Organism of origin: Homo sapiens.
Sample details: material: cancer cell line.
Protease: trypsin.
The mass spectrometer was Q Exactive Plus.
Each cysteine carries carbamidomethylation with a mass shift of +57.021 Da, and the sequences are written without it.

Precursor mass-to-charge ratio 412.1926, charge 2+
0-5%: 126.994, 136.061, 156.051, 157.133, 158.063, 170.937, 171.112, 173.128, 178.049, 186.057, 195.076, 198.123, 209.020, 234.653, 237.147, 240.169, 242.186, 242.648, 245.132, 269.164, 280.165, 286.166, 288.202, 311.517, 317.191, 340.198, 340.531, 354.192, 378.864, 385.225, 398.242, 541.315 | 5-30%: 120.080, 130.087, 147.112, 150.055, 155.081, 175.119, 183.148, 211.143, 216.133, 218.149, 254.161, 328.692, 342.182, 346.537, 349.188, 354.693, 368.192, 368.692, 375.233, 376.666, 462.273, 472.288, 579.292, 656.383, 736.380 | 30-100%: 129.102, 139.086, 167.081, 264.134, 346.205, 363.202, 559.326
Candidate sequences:
  S(+79.97)PPLMAK (prob. 0.99)
Modified residues: phosphorylation on S1
Precursor mass error: -0.5 ppm
Share of listed intensity explained: 56%
Source protein: DENN domain-containing protein 4C (DENND4C, Q5VZ89)
Position in protein: 741-747
Species: Homo sapiens
Stretches of unproven order: none
Peak annotations: 147.112 is y1+ +K, 218.149 is y2+ +A, 349.188 is y3+ +M, 462.273 is y4+ +L, 559.326 is y5+ +P, 280.165 is y5++, 656.383 is y6+ +P, 328.692 is y6++, 129.102 is y1-H2O+, 130.087 is y1-NH3+, 167.081 is b2-H3PO4+, 264.134 is b3-H3PO4+, 579.292 is b6-H3PO4+, 363.202 is precursor-H3PO4++, 183.148 is int PL-CO, 211.143 is int PL, 245.132 is int LM, 342.182 is int PLM